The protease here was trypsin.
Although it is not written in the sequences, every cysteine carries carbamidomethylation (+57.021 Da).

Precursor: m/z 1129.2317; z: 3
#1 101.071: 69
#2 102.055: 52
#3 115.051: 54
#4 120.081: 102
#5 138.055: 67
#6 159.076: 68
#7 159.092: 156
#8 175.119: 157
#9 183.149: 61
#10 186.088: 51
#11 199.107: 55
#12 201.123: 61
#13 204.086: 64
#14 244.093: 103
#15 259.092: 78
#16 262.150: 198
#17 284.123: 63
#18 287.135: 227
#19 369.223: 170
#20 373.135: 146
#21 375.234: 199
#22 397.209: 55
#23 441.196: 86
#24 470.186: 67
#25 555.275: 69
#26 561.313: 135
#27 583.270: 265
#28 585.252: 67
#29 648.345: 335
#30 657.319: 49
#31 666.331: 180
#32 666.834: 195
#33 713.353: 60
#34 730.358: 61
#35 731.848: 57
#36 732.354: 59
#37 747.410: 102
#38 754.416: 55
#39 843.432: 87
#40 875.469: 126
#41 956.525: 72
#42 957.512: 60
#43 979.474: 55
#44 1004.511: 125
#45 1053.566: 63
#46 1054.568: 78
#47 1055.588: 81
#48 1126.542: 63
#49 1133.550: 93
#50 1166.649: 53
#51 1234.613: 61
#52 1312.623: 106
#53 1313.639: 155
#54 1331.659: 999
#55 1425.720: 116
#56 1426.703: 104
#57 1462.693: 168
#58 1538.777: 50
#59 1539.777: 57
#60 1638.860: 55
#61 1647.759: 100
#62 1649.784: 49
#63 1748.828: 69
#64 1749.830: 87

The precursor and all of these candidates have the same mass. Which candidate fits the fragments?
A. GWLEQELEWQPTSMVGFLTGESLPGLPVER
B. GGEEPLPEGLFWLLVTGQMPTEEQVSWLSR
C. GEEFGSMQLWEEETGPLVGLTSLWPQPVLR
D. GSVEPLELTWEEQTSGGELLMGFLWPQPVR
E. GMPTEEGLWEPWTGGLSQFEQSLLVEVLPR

Selected: B, GGEEPLPEGLFWLLVTGQMPTEEQVSWLSR. Matched fragment ions of the b and y series: 1 for A, 26 for B, 1 for C, 1 for D and 1 for E.

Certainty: 99%
Matched peaks:
101.071: imm(Q)
102.055: imm(E)
115.051: b2
120.081: imm(F)
159.076: int(TG)
159.092: imm(W)
175.119: y1
186.088: int(GQ)
199.107: int(PT)
201.123: int(VT)
244.093: b3
259.092: int(EE)
262.150: y2
284.123: int(PEG)
287.135: int(TGQ)
373.135: b4
375.234: y3
397.209: int(LPEG)
470.186: b5
555.275: a6
561.313: y4
583.270: b6
585.252: int(PTEEQ)
648.345: y5
657.319: y11-18^2+
666.331: y11^2+
666.834: y11^2+ isotope
730.358: int(PEGLFW)
731.848: y12^2+
732.354: y12^2+ isotope
747.410: y6
875.469: y7
979.474: b10
1004.511: y8
1126.542: b11
1133.550: y9
1234.613: y10
1312.623: b12
1313.639: y11-18
1331.659: y11
1425.720: b13
1462.693: y12
1538.777: b14
1539.777: b14 isotope
1647.759: y14
1748.828: y15
1749.830: y15 isotope